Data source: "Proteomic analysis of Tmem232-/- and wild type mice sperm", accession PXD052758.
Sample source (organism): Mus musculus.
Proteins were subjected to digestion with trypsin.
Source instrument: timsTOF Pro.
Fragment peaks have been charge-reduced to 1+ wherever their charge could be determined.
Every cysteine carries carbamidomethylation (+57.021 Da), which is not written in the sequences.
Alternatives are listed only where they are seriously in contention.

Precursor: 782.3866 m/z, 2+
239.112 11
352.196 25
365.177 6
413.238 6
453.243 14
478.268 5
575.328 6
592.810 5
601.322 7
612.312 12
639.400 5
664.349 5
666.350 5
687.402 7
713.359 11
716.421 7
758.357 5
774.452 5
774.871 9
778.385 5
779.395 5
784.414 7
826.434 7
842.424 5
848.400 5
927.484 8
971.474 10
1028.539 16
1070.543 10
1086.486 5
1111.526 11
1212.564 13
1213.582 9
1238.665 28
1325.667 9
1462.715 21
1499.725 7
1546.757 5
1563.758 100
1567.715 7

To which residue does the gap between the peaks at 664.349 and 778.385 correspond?
The two peaks differ by 114.036; this matches asparagine (N), residue mass 114.043.

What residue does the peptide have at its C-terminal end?
The residue is lysine (K).

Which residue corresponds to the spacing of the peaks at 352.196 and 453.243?
Gap of 101.047 observed, consistent with residue mass 101.048 for threonine (T).

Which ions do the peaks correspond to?
ion	m/z
y4	478.268
y5	664.349
y6	778.385
y9	1111.526
y10	1212.564
y11	1325.667
y12	1462.715
b2	239.112
b3	352.196
b4	453.243
b9	1086.486
precursor	1563.758

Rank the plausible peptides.
  THITN(+0.98)AFNWLSMK - 0.90
  THITNAFN(+0.98)WLSMK - 0.05

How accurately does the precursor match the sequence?
Calculated m/z 782.3849 implies an error of +2.2 ppm.

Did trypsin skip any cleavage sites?
Missed sites: 0.

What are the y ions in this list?
y4, y5, y6, y9, y10, y11 and y12.

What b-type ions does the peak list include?
b2, b3, b4 and b9.